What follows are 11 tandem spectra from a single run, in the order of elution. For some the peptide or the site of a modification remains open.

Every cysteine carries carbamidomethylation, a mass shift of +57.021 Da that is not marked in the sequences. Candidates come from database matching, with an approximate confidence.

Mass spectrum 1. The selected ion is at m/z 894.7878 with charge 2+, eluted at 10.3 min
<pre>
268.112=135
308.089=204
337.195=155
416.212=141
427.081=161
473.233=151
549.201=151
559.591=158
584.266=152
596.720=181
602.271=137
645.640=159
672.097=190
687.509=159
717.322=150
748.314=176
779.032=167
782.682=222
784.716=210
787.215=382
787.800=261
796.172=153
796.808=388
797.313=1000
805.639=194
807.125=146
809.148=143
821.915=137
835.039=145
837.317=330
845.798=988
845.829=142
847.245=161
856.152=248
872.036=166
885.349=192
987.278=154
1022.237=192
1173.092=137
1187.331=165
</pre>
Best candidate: SKPS[Phospho]S[Phospho]S[Phospho]EEDEGPGDK (45%); else S[Phospho]KPSS[Phospho]S[Phospho]EEDEGPGDK (10%); else S[Phospho]KPS[Phospho]SS[Phospho]EEDEGPGDK (10%); else S[Phospho]KPS[Phospho]S[Phospho]SEEDEGPGDK (5%)
The peaks do not settle the modification site.
Ions assigned for the first candidate: 845.798: precursor-H3PO4^2; 787.215: y13^2; 796.172: b6-H2O; 584.266: y6-H2O; 473.233: y5; 549.201: b5-H3PO4; 416.212: y4; 602.271: y6

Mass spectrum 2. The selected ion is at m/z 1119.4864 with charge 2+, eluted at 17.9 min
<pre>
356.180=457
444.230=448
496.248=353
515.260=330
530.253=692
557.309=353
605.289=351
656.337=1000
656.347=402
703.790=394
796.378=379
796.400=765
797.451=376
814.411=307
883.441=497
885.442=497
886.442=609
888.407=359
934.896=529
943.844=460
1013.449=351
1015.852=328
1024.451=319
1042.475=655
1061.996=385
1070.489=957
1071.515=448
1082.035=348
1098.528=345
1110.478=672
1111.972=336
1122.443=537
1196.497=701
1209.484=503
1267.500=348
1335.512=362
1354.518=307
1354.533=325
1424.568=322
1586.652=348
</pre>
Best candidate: AAAASAAAASAASGS[Phospho]PGPGEGSAGGEK (55%); else AAAASAAAASAAS[Phospho]GSPGPGEGSAGGEK (30%)
The peaks do not settle the modification site.
Ions assigned for the first candidate: 656.337: b9; 1070.489: precursor-H3PO4^2; 796.400: b11-H2O; 1196.497: b15; 530.253: y6-H2O; 1110.478: precursor-H2O^2; 1042.475: y12; 1209.484: y13; 885.442: b12; 703.790: y16-H2O^2; 1335.512: y15-H2O; 888.407: y10; 496.248: b7-H2O; 605.289: y7; 1098.528: b15-H3PO4; 1424.568: y16; 814.411: b11

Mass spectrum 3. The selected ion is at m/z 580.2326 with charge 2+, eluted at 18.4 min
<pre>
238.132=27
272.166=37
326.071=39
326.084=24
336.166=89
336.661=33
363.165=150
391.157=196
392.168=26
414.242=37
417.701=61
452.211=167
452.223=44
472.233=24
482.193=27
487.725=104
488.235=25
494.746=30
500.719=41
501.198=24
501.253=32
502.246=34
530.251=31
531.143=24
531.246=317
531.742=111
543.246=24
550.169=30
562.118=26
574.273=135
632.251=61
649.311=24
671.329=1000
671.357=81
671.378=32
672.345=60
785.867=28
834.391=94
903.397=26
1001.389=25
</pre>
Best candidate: SAS[Phospho]YPCAAPR (70%)
Ions assigned: 671.329: y6; 531.246: precursor-H3PO4^2; 391.157: b4-H3PO4; 452.211: y8-H3PO4^2; 574.273: y5; 487.725: y9-H3PO4^2; 834.391: y7; 336.166: y6^2; 417.701: y7^2; 326.071: b3; 414.242: y4; 903.397: y8-H3PO4; 1001.389: y8; 501.198: y8^2

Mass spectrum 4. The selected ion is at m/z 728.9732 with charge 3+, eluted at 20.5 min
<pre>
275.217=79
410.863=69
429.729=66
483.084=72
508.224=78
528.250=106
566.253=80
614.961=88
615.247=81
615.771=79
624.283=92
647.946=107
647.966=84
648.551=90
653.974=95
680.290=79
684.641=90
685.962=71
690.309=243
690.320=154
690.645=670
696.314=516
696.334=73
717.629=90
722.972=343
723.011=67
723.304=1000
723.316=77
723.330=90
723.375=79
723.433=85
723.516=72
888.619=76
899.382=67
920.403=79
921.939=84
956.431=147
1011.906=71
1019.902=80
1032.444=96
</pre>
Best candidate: EDKPEIEDVGS[Phospho]DEEEEKK (50%)
Ions assigned: 723.304: precursor-NH3^3; 696.314: precursor-H3PO4^3; 722.972: precursor-H2O^3; 956.431: b8; 528.250: b9^2; 1032.444: y9-H3PO4; 921.939: y16-H3PO4^2; 615.247: y10^2; 566.253: y10-H3PO4^2; 1019.902: b17^2; 685.962: y17^3

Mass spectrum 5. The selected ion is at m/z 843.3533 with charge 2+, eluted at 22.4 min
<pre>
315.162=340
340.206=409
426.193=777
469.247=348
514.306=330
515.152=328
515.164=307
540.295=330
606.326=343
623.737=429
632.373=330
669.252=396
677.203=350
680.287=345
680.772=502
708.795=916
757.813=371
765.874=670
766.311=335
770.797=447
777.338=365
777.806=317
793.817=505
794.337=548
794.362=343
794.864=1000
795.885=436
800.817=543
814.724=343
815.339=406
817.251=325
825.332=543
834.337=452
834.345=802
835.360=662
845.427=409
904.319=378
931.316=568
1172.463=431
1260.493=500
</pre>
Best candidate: GPN[Deamidated]GVYDFS[Phospho]QAHNAK (60%)
Ions assigned: 708.795: y12^2; 834.345: precursor-H2O^2; 426.193: b5; 835.360: y7; 1260.493: y10; 834.337: b8-NH3; 669.252: b12-NH3^2; 757.813: y13-NH3^2; 469.247: y4; 680.287: y11^2; 794.362: precursor-H3PO4^2; 315.162: y3-NH3; 766.311: y13^2; 540.295: y5

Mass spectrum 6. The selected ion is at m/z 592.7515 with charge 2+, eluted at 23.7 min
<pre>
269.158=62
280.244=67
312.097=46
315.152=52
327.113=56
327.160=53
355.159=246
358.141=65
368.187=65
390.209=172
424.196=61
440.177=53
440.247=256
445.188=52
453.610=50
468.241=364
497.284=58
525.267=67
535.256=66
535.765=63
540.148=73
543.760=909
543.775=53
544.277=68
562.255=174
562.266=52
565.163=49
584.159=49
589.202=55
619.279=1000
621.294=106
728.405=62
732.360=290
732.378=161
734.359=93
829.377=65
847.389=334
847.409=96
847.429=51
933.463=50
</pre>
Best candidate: GS[Phospho]LDLGGDSAGR (90%)
Modifications: phosphorylation on S2; Order not shown by the fragments: G1-L3, G7-D8, S9-R12
Ions assigned: 619.279: y7; 543.760: precursor-H3PO4^2; 468.241: b5-H3PO4; 847.389: y9; 732.360: y8; 355.159: b4-H3PO4; 562.255: y6; 390.209: y4; 525.267: b6-H3PO4; 829.377: y9-H2O; 424.196: y9^2

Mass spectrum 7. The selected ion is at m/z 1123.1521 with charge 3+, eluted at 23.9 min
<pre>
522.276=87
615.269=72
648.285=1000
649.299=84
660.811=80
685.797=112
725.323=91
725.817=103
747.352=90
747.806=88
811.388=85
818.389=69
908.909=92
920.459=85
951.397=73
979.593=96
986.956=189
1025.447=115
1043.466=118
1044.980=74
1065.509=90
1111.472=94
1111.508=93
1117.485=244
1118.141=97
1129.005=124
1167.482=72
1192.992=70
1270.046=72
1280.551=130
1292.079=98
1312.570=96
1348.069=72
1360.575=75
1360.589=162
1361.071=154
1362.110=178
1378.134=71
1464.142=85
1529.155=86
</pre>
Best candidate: NAEQN[Deamidated]GPVDGQGDNPGPQAAEQGTDTAVPSDSDK (45%); else N[Deamidated]AEQNGPVDGQGDNPGPQAAEQGTDTAVPSDSDK (10%)
The peaks do not settle the modification site.
Ions assigned for the first candidate: 648.285: y6; 1117.485: precursor-NH3^3; 1129.005: y23^2; 1111.472: b11; 908.909: y18^2; 725.323: y14^2; 747.352: y7; 660.811: y13^2; 1270.046: y26-H2O^2; 818.389: y8

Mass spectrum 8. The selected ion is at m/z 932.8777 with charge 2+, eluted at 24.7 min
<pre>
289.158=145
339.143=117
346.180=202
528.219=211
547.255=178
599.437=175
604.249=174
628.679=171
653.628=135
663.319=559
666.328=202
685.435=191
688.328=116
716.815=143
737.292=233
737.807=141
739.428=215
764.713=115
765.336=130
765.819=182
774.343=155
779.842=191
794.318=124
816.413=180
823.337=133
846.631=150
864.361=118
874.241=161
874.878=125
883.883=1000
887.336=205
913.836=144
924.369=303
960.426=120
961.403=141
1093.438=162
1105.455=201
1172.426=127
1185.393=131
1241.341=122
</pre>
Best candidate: GYGGGPGGGNFGGS[Phospho]PGYGGGR (85%)
Modifications: phosphorylation on S14; Order not shown by the fragments: G1-G3, P6-G12, G13-S14, P15-Y17, G19-R21
Ions assigned: 883.883: precursor-H3PO4^2; 663.319: y7; 924.369: precursor-NH3^2; 737.292: y16^2; 528.219: b7-H2O; 887.336: y9; 346.180: y4; 765.819: y17^2; 289.158: y3; 716.815: y17-H3PO4^2; 1185.393: b14-NH3; 794.318: y18^2

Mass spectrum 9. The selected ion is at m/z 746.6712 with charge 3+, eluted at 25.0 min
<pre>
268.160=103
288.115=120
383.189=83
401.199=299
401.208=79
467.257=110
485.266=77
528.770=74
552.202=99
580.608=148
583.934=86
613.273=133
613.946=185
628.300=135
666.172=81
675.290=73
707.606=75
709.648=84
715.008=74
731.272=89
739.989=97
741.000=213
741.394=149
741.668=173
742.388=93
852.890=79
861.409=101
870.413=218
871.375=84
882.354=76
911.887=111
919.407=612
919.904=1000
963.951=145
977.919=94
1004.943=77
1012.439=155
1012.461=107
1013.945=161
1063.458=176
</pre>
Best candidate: LTADPGGSSETSS[Phospho]QVLENHTK (20%); else LTADPGGSSETS[Phospho]SQVLENHTK (15%); else LTADPGGSS[Phospho]ETSSQVLENHTK (10%); else LTADPGGS[Phospho]SETSSQVLENHTK (5%)
The peaks do not settle the modification site.
Ions assigned for the first candidate: 919.904: y17^2 iso1; 919.407: y17^2; 870.413: y17-H3PO4^2; 741.000: precursor-NH3^3; 1012.439: y19^2; 741.394: y6; 401.208: b4; 675.290: y19^3

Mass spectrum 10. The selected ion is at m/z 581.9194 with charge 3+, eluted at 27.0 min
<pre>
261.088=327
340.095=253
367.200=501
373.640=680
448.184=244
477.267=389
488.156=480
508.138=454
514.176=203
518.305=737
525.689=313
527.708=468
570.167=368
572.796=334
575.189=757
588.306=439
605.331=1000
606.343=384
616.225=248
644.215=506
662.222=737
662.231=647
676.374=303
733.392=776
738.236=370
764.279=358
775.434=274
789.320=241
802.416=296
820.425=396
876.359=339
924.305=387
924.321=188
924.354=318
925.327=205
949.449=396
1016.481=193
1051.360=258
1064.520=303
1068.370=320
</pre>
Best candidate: PY[Phospho]FSSFDSGASTNRK (99%)
Modifications: phosphorylation on Y2; Order not shown by the fragments: P1-F3, F6-D7, T12-K15
Ions assigned: 605.331: y5; 733.392: y7; 575.189: b4; 518.305: y4; 662.222: b5; 644.215: b5-H2O; 367.200: y7^2; 488.156: b3; 588.306: y5-NH3; 820.425: y8; 1068.370: b9; 676.374: y6; 1064.520: y10-H2O; 802.416: y8-H2O; 925.327: b7 iso1; 924.321: b7

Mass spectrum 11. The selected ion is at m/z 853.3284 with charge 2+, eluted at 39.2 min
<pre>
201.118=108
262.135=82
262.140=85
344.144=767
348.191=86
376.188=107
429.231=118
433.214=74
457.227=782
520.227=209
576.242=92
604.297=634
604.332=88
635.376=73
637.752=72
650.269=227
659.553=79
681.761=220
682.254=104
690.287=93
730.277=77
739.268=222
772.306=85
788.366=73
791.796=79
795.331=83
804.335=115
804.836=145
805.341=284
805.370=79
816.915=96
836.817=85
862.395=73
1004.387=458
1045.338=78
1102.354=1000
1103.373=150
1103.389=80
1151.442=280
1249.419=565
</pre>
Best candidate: DIDLFGS[Phospho]DNEEEDK (99%)
Modifications: phosphorylation on S7; Order not shown by the fragments: D1-I2, S7-E10, D13-K14
Ions assigned: 1102.354: y9; 457.227: b4; 344.144: b3; 604.297: b5; 1249.419: y10; 1004.387: y9-H3PO4; 1151.442: y10-H3PO4; 739.268: y12^2; 681.761: y11^2; 520.227: y4; 804.836: precursor-H3PO4^2 iso1; 429.231: a4; 804.335: precursor-H3PO4^2; 376.188: internal-DLF; 690.287: y12-H3PO4^2; 262.140: y2; 1045.338: y8; 730.277: y12-H2O^2

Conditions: The sample originates from Homo sapiens. HEK293T cells expressing GFP-fused SRC kinase domain variants were compared with GFP-only control cells. Phosphopeptides were enriched and analysed by phosphoproteomics to study the effects of the variants. Sample conditions: strain: HEK293T; material: cell lysate; extract: TiO2 phosphopeptide enrichment. The proteins were cleaved with trypsin.